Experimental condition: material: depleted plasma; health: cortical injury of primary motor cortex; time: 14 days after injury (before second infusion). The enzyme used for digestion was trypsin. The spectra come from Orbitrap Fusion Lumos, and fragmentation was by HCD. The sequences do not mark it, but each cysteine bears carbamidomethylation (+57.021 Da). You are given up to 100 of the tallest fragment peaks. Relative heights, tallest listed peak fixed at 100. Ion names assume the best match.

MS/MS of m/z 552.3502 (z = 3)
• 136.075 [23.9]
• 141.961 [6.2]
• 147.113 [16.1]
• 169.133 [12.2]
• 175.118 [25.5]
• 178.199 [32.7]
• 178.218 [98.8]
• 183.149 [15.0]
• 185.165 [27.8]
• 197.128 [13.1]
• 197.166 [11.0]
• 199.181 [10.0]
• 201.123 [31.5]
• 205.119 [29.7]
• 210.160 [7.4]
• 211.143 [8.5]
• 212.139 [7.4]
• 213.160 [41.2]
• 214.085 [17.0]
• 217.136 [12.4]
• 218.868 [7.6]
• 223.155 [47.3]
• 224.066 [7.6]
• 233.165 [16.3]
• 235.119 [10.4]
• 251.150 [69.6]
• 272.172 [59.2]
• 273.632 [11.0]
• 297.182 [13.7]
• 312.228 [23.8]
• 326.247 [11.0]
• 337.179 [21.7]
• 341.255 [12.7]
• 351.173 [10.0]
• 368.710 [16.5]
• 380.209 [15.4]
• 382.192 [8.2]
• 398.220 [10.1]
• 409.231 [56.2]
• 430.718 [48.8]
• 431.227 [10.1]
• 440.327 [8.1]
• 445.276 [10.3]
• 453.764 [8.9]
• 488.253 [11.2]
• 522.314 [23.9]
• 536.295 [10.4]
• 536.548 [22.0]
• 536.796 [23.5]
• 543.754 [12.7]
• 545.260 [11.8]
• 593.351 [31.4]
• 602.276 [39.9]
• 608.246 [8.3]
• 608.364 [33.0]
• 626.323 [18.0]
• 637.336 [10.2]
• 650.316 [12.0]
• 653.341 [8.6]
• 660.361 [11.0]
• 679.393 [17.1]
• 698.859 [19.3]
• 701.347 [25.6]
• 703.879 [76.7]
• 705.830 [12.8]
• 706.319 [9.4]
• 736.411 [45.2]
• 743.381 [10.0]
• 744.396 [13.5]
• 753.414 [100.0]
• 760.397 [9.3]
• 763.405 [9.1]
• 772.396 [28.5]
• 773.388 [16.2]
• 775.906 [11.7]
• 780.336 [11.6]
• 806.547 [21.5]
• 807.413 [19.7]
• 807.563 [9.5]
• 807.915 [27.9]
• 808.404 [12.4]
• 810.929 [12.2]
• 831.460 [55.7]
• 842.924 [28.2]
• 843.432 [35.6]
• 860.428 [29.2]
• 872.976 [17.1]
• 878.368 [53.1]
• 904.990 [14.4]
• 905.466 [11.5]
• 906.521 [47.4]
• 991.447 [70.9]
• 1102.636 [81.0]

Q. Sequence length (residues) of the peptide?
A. It has 16 residues.

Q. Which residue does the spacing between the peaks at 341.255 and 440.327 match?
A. Taking the difference yields 99.072, in agreement with valine (V), residue mass 99.068.

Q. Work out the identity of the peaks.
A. 147.113 (y1+ +K), 445.276 (y4+ +ANL), 679.393 (y6+ +PH), 736.411 (y7+ +G), 368.710 (y7++), 906.521 (y9+ +GI), 453.764 (y9++), 1102.636 (y11+ +PV), 608.364 (y12++ +I), 341.255 (b3+ +KVI), 440.327 (b4+ +V), 806.547 (b8+), 210.160 (b2-H2O+), 211.143 (b2-NH3+)

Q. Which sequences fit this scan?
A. KVIVIPVGIGPHANLK (near certain)
Probable second peptide in the scan: HLFM(ox)GVVSLRSPSGEALHPR (4+), giving 175.118 (y1+), 251.150 (b2+), 272.172 (y2+), 398.220 (b3+), 409.231 (y3+), 522.314 (y4+), 593.351 (y5+), 602.276 (b5+), 701.347 (b6+)